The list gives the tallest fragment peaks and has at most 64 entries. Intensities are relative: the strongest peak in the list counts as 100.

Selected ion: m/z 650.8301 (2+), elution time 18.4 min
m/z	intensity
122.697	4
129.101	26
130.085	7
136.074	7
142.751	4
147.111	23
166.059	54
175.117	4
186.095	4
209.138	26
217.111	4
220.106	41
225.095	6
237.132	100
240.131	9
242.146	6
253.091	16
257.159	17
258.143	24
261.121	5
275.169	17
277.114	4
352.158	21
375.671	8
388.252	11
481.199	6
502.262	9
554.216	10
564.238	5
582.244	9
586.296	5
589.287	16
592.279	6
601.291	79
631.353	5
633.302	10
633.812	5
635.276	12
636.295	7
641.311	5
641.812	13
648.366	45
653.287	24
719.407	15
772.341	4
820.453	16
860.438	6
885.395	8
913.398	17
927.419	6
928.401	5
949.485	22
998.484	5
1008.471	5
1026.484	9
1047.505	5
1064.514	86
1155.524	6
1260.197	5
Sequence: VHDETAPYLQK
Confidence in the match: 99%
Runners-up: none in contention
PTMs: none; Chemical formula: C58H89N15O19; Bond coverage: 10 of 10; Observed mass: 1299.646 Da; Order taken from the database: none
Fragment ions: 129.101 -> y1-H2O+, 130.085 -> y1-NH3+, 136.074 -> Y immonium, 147.111 -> y1+, 209.138 -> a2+, 225.095 -> int(HD-CO), 237.132 -> b2+, 242.146 -> int(LQ), 253.091 -> int(HD), 257.159 -> y2-H2O+, 258.143 -> y2-NH3+, 261.121 -> int(PY), 275.169 -> y2+, 352.158 -> b3+, 375.671 -> b7++, 388.252 -> y3+, 481.199 -> b4+, 502.262 -> int(PYLQ), 564.238 -> b5-H2O+, 582.244 -> b5+, 601.291 -> y10++, 635.276 -> b6-H2O+, 648.366 -> y5+, 653.287 -> b6+, 719.407 -> y6+, 820.453 -> y7+, 913.398 -> b8+, 949.485 -> y8+, 998.484 -> a9+, 1008.471 -> b9-H2O+, 1026.484 -> b9+, 1064.514 -> y9+

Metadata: The peptides come from proteins digested with trypsin. Instrument: Orbitrap Exploris 480, HCD.